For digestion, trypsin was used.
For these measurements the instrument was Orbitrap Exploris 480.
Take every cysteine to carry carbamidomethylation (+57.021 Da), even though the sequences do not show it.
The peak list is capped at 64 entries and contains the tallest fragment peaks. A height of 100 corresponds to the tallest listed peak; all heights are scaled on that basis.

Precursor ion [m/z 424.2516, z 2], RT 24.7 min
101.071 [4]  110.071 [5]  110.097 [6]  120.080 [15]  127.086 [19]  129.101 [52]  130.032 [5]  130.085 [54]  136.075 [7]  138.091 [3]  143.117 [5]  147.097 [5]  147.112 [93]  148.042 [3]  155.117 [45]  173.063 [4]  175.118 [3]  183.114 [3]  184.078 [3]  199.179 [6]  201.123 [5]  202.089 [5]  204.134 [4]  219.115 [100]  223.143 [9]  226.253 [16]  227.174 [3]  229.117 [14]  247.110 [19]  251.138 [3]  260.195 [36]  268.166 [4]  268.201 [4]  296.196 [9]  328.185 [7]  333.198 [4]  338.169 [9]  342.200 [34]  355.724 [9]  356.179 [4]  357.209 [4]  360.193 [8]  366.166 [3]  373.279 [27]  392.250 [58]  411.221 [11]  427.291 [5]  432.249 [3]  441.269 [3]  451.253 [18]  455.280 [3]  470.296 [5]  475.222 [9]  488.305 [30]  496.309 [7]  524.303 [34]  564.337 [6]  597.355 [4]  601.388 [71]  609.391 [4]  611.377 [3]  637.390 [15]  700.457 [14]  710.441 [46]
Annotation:
* 129.101 = y1-H2O
* 130.085 = y1-NH3
* 147.112 = y1
* 183.114 = b2-CH4SO
* 199.179 = int(LL-CO)
* 201.123 = int(LD-CO)
* 219.115 = a2
* 227.174 = int(LL)
* 229.117 = int(LD)
* 247.110 = b2
* 260.195 = y2
* 296.196 = b3-CH4SO
* 328.185 = int(VLD)
* 342.200 = int(LDL)
* 360.193 = b3
* 373.279 = y3
* 392.250 = prec-CH4SO^2+
* 411.221 = b4-CH4SO
* 441.269 = int(VLDL)
* 470.296 = y4-H2O
* 475.222 = b4
* 488.305 = y4
* 524.303 = b5-CH4SO
* 601.388 = y5
* 637.390 = b6-CH4SO
* 700.457 = y6
Top candidate: M[+15.9949]VLDLLK, probability 99%
Modifications: oxidation on M1
Chemical formula: C38H70N8O11S
Calculated monoisotopic mass: 846.4885 Da
Precursor error: +0.2 ppm
Intensity explained: 70%
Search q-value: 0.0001